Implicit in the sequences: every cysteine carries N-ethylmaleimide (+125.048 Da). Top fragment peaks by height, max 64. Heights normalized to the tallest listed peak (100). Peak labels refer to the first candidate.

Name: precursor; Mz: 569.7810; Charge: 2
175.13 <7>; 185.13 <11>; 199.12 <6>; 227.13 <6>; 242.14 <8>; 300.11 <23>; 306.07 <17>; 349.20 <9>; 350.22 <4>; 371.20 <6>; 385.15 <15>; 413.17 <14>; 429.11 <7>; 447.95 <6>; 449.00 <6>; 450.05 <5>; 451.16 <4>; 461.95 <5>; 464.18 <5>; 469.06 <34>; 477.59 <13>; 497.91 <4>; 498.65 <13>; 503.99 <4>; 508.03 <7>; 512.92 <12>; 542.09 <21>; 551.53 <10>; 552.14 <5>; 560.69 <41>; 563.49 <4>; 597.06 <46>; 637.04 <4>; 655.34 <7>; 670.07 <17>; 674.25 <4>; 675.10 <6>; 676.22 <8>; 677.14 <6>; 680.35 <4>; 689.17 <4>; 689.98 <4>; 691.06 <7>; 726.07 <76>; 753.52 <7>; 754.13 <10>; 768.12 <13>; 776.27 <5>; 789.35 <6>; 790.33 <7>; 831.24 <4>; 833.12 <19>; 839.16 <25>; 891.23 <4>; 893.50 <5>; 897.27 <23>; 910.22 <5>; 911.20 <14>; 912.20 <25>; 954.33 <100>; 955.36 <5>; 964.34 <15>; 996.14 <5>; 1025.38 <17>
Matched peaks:
175.13: y(1)
306.07: y(2)
469.06: y(3)
597.06: y(4)
726.07: y(5)
839.16: y(6)
954.33: y(7)
477.59: y(7)++
1025.38: y(8)
185.13: b(2)
300.11: b(3)
413.17: b(4)
542.09: b(5)
670.07: b(6)
833.12: b(7)
964.34: b(8)
385.15: a(4)
560.69: prec-H2O++
955.36: y(7) iso1
Possible sequences:
1) IADLEQYMR | 99%
PTMs: none
Precursor error: -1.2 ppm
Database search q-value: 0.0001

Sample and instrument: Proteolysis: trypsin. Run on Orbitrap Fusion Lumos, fragmented with CID. MS2 resolution: low (0.5 m/z tolerance).